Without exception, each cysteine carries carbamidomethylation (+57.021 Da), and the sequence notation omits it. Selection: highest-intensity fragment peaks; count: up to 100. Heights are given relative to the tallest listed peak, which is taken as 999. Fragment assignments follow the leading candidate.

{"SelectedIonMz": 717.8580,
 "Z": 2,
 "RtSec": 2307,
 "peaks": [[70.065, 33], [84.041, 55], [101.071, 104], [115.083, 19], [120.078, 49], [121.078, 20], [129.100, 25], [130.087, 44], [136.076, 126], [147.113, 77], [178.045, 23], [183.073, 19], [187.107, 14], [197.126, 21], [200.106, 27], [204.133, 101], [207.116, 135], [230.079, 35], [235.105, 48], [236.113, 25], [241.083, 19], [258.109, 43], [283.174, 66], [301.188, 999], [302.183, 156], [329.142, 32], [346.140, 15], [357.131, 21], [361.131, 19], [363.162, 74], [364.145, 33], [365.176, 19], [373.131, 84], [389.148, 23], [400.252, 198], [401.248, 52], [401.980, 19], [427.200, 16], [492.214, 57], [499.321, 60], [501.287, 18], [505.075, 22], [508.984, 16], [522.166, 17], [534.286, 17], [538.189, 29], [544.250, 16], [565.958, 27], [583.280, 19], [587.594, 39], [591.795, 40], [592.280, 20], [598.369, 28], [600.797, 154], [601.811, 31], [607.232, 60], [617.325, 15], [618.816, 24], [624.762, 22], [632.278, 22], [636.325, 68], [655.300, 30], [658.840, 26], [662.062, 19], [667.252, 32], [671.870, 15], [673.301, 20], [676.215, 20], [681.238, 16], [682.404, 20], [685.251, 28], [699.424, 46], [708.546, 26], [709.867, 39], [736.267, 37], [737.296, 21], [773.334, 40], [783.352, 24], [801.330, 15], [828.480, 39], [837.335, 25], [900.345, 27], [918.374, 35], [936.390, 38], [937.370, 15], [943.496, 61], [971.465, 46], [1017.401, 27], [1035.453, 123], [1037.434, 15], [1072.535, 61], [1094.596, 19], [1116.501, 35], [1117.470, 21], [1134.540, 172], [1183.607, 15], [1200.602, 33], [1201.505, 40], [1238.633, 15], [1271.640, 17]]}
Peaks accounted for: y1+ = 147.113, y2+ = 204.133, y3+ = 301.188, y4+ = 400.252, y5+ = 499.321, y7+ = 699.424, y8+ = 828.480, y9+ = 943.496, y10+ = 1072.535, y11+ = 1200.602, y11++ = 600.797, y12+ = 1271.640, y12++ = 636.325, b2+ = 235.105, b3+ = 363.162, b4+ = 492.214, b5+ = 607.232, b6+ = 736.267, b7+ = 837.335, b8+ = 936.390, b9+ = 1035.453, b10+ = 1134.540, y1-H2O+ = 129.100, y1-NH3+ = 130.087, y2-NH3+ = 187.107, y3-H2O+ = 283.174, y7-NH3+ = 682.404, y11-NH3+ = 1183.607, y11-H2O++ = 591.795, y11-NH3++ = 592.280, b3-NH3+ = 346.140, b8-H2O+ = 918.374, b10-H2O+ = 1116.501, a2+ = 207.116, int(VP) = 197.126, int(AQE) = 329.142, int(QED) = 373.131, Imm-P = 70.065, Imm-Q = 101.071, Imm-Y = 136.076
Best match: YAQEDETVVVPGK
Assignment confidence: near certain
Mods: none
Molecular formula: C63H99N15O23
Mass error: -1.7 ppm
Precursor neutral mass: 1433.701 Da
Stretches of unproven order: none

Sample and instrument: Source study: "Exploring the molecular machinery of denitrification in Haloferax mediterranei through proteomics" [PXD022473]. Species: Haloferax mediterranei ATCC 33500. The sample: strain: R-4 (ATCC 33500); material: membrane fraction (detergent micelles); genotype: wild type; treatment: anaerobic with 50 mM nitrate (denitrifying); time: 6 days anaerobic incubation; medium: 20% salt water with 0.5% yeast extract; extract: Triton X-100 solubilised membrane proteins; method: reversed-phase peptide LC, positive ESI QTOF, Auto MS/MS. Digestion enzyme: trypsin. Peptides were fragmented with CID.